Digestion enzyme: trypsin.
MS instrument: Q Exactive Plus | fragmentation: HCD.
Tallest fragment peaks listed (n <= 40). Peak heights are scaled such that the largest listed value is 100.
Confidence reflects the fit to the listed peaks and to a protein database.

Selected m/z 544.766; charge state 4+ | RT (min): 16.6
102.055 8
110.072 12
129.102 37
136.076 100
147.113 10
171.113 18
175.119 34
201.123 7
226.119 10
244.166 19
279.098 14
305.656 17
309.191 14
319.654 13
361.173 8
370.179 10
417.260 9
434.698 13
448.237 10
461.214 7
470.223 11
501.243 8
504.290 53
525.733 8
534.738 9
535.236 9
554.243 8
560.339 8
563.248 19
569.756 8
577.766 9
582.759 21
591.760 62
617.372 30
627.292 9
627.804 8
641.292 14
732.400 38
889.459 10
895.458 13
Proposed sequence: GTRGEHTEAEGGVYDISNKR 0.99
Molecular formula: C89H142N30O34
Cleavages seen: 14 of 19
Measured neutral mass: 2175.035 Da
Assigned peaks:
102.055 8 immonium E
110.072 12 immonium H
129.102 37 unassigned
136.076 100 immonium Y
147.113 10 unassigned
171.113 18 unassigned
175.119 34 y1
201.123 7 internal IS
226.119 10 unassigned
244.166 19 unassigned
279.098 14 internal YD
305.656 17 unassigned
309.191 14 y5(2+)
319.654 13 b6(2+)
361.173 8 b7-18(2+)
370.179 10 b7(2+)
417.260 9 y3
434.698 13 b8(2+)
448.237 10 y7(2+)
461.214 7 b9-18(2+)
470.223 11 b9(2+)
501.243 8 b5
504.290 53 y4
525.733 8 b10-18(2+)
534.738 9 b10(2+)
535.236 9 b10(2+) isotope
554.243 8 b11-18(2+)
560.339 8 unassigned
563.248 19 b11(2+)
569.756 8 unassigned
577.766 9 unassigned
582.759 21 b12-18(2+)
591.760 62 b12(2+)
617.372 30 y5
627.292 9 unassigned
627.804 8 unassigned
641.292 14 b13(2+)
732.400 38 y6
889.459 10 unassigned
895.458 13 y7